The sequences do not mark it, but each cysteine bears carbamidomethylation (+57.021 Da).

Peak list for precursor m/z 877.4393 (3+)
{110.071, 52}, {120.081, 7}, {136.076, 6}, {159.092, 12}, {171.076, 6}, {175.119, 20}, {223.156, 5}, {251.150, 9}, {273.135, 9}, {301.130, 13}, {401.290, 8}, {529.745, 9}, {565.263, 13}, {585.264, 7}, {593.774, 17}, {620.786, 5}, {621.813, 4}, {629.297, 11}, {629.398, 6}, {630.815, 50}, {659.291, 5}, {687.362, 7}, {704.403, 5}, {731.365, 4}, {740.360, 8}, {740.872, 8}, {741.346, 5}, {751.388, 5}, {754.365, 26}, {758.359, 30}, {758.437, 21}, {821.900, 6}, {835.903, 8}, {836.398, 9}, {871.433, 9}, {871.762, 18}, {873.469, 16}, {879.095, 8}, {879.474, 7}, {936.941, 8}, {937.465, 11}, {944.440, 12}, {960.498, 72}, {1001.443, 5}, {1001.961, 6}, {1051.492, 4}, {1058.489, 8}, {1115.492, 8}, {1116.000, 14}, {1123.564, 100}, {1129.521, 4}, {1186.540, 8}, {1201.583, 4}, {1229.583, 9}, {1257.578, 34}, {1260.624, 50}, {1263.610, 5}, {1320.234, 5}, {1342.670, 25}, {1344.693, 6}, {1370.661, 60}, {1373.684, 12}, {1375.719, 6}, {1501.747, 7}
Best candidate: CDRNLVWNAGALHYSDEVEIIR (high)
PTMs: only the fixed ones; Mass error: +9.6 ppm; Explained intensity: 86%; Bonds covered: 15 of 21; Protein: Collagen alpha-1(VI) chain (Col6a1, Q04857); Neutral mass: 2629.296 Da; Residues the ladder does not order: C1-L5, V18-E19
Annotation: H immonium 110.071, Y immonium 136.076, W immonium 159.092, y1 175.119, int LH-CO 223.156, int LH 251.150, int WN-CO 273.135, int WN 301.130, y3 401.290, b8 2+ 529.745, b9 2+ 565.263, b10-NH3 2+ 585.264, b10 2+ 593.774, b11-NH3 2+ 620.786, y10-H2O 2+ 621.813, b11 2+ 629.297, y5 629.398, y10 2+ 630.815, b5 659.291, y11 2+ 687.362, y13 2+ 751.388, b13 2+ 754.365, b6 758.359, y6 758.437, b14 2+ 835.903, b14 2+ 13C 836.398, prec-H2O 3+ 871.433, prec-NH3 3+ 871.762, y7 873.469, b7 944.440, y8 960.498, b17 2+ 1001.443, b8 1058.489, b19 2+ 1115.492, b19 2+ 13C 1116.000, y9 1123.564, b9 1129.521, b10 1186.540, a11 1229.583, b11 1257.578, y10 1260.624, a12 1342.670, b12 1370.661

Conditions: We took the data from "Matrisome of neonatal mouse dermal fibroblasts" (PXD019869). The sample was sourced from Mus musculus. Recorded for this sample: material: extracellular matrix deposited by neonatal dermal fibroblasts; genotype: wild type; extract: decellularized matrix, urea solubilized, deglycosylated, Lys-C/trypsin digest. The proteins underwent trypsin digestion. Measurements were performed with LTQ Orbitrap Velos as the instrument.